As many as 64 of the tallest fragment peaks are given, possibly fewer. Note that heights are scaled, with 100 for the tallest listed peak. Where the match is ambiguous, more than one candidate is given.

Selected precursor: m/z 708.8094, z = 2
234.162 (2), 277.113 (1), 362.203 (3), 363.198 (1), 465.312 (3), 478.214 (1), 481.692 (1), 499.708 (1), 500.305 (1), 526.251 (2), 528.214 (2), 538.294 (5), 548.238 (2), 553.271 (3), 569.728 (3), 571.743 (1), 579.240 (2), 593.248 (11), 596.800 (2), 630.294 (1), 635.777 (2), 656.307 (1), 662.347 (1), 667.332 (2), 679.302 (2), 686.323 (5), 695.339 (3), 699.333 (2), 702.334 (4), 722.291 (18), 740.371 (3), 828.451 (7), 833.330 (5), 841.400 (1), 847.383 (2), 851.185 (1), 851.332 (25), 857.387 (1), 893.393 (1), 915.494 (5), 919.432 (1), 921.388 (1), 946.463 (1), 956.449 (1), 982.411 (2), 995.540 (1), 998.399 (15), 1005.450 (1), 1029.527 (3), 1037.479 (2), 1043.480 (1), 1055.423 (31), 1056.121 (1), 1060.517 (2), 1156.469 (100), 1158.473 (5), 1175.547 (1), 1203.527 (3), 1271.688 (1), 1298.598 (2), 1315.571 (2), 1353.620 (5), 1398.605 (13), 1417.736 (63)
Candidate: FITGFEEDDTSR
Posterior probability: 99%
Alternatives: -
PTMs: none
Formula: C61H89N15O24
Mass error: -11.5 ppm
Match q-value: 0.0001
Neutral mass: 1415.604 Da
Peak annotations:
1156.469 → y10
1055.423 → y9
851.332 → y7
722.291 → y6
998.399 → y8
593.248 → y5
833.330 → y7-H2O
569.728 → y10-H2O++
362.203 → b3
695.339 → b6
528.214 → y9++
499.708 → y8++
921.388 → b8-H2O
363.198 → y3

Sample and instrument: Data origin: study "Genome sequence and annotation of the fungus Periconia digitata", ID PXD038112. The sample was sourced from Periconia digitata. Sample details: strain: Y3 (CNCM I-4278); material: mycelium. Digestion enzyme: trypsin. Acquisition was done on timsTOF Pro.